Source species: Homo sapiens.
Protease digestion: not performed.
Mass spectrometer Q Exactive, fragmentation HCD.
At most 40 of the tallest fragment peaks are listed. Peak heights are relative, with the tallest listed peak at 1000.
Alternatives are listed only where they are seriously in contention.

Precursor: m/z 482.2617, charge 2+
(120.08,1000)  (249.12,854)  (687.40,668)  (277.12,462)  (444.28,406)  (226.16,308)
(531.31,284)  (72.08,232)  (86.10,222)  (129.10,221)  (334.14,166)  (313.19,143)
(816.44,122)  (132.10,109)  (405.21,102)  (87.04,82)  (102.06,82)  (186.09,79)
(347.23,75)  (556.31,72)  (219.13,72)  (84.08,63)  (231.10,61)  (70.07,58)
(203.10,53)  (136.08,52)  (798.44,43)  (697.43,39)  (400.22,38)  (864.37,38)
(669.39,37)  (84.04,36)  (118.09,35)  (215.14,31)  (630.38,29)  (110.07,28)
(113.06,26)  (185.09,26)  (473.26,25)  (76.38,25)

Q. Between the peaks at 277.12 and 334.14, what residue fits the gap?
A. Spacing 57.02 -> glycine (G), residue mass 57.02.

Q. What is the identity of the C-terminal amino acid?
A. Leucine or isoleucine (L/I).

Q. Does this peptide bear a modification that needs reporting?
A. No, there is none to report.

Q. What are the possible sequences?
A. {"FEGVSPKSL": 0.99}

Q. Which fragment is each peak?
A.
70.07  immonium P
72.08  immonium V
84.04  immonium E-H2O
84.08  immonium K-NH3
86.10  immonium L/I
102.06  immonium E
120.08  immonium F
132.10  y1
185.09  internal SP
219.13  y2
226.16  internal PK
249.12  a2
277.12  b2
313.19  internal SPK
334.14  b3
347.23  y3
400.22  internal SPKS
444.28  y4
473.26  p-H2O²⁺
531.31  y5
630.38  y6
669.39  y7-H2O
687.40  y7
798.44  y8-H2O
816.44  y8

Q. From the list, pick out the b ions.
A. b2 and b3.